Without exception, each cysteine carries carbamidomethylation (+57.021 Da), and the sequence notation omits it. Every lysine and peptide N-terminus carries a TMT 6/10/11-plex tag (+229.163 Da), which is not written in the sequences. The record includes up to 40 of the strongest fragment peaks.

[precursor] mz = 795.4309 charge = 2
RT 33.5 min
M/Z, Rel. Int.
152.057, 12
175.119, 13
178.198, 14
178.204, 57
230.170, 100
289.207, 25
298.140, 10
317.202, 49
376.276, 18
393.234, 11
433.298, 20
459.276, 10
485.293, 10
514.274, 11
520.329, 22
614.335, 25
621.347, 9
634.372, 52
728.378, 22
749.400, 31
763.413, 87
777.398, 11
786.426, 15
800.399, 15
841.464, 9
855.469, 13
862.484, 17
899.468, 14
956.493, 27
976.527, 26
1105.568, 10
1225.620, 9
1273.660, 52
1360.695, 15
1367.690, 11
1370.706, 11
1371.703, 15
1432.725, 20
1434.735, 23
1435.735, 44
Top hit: SPAENIDNSGK
ID confidence: almost certain
PTMs: only the fixed ones | Monoisotopic mass: 1588.8462 Da | Mass error: +0.6 ppm | Bond coverage: 9 of 10 | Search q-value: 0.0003 | Protein: Ankycorbin (Rai14, Q9EP71) | Protein positions: 110-120 | Taxon: Mus musculus | Observed mass: 1588.847 Da
Fragment assignments: 230.17 whole tag; 289.21 a1; 298.14 int(PAE); 317.20 b1; 376.28 y1; 433.30 y2; 485.29 b3; 520.33 y3; 614.34 b4; 634.37 y4; 728.38 b5; 749.40 y5; 786.43 precursor-H2O 2+; 841.46 b6; 862.48 y6; 956.49 b7; 976.53 y7; 1105.57 y8; 1273.66 y10

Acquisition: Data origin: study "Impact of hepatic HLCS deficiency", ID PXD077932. This sample is of Mus musculus origin. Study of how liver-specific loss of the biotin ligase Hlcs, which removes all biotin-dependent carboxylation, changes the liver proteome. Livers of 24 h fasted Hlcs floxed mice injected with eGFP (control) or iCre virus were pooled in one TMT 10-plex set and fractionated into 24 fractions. Recorded for this sample: run type: fraction series; material: liver; genotype: Hlcs floxed; time: 24 h fasted; tmt mix: eGFP-injected control and iCre-injected Hlcs liver knockout; fraction: 18. Protein cleavage by trypsin. The measurements used Orbitrap Fusion Lumos as the mass spectrometer and HCD for fragmentation.